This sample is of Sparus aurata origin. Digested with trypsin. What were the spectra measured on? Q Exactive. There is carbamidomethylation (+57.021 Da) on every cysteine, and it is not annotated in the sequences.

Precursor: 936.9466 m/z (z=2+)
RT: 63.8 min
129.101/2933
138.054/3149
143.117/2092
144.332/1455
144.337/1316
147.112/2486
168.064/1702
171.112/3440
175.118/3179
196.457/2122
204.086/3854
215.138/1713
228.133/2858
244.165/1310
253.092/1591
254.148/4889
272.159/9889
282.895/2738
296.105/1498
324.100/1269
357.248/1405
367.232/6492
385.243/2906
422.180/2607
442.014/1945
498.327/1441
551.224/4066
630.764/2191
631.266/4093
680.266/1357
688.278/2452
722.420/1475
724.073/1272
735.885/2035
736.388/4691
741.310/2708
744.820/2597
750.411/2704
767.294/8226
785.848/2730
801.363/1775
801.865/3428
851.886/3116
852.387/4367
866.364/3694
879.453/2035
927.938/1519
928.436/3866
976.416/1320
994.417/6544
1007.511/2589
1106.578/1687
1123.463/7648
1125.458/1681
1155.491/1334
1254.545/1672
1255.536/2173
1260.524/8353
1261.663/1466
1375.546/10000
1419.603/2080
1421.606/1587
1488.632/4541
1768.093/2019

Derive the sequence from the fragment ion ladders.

The precursor appears at m/z 936.9466 with charge 2+; its neutral mass is 1871.879 Da.

y series, reading in from the C-terminus, initial value water plus a proton (19.018):
y1 175.118: +156.100 = R
y3 422.180: +247.062 = a gap, perhaps C(+57.02) + S
y4 551.224: +129.044 = E
y5 680.266: +129.042 = E
y6 767.294: +87.028 = S
y7 866.364: +99.070 = V
y8 994.417: +128.053 = Q
y9 1123.463: +129.046 = E
y10 1260.524: +137.061 = H
y11 1375.546: +115.022 = D
y12 1488.632: +113.086 = L/I
From the final y ion to the whole peptide (MH+): 384.25 = a gap (residues unknown)

The b series goes from the N-terminus, and its starting value is a proton (1.007):
b2 171.112: +170.105 = a gap, perhaps A + V, or G + L/I
b3 272.159: +101.047 = T
b4 385.243: +113.084 = L/I
b5 498.327: +113.084 = L/I
b7 750.411: +252.084 = a gap, perhaps D + H
b8 879.453: +129.042 = E
b9 1007.511: +128.058 = Q
b10 1106.578: +99.067 = V

Reading, N- to C-terminus: (170.105 Da)TLLDHEQVSEE(247.062 Da)R (unresolved stretches are given as masses). Leu and Ile weigh the same, so both are written L.

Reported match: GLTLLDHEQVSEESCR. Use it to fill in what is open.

170.105: GL, 170.106 by calculation
247.062: SC(cam), 247.063 by calculation
The peptide's calculated mass is 1871.868 Da.

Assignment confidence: 90%
Fragment assignments:
a2 143.117
b2 171.112
y1 175.118
int(LT) 215.138
int(QV) 228.133
a3 244.165
int(DH) 253.092
b3-H2O 254.148
b3 272.159
a4 357.248
b4-H2O 367.232
b4 385.243
y3 422.180
b5 498.327
y4 551.224
y10 2+ 630.764
y5 680.266
y11 2+ 688.278
a7 722.420
y12 2+ 744.820
b7 750.411
y6 767.294
y13 2+ 801.363
y14 2+ 851.886
y14 2+ M+1 852.387
y7 866.364
b8 879.453
precursor-H2O 2+ 927.938
y8-H2O 976.416
y8 994.417
b9 1007.511
b10 1106.578
y9 1123.463
y10 1260.524
y11 1375.546
y12 1488.632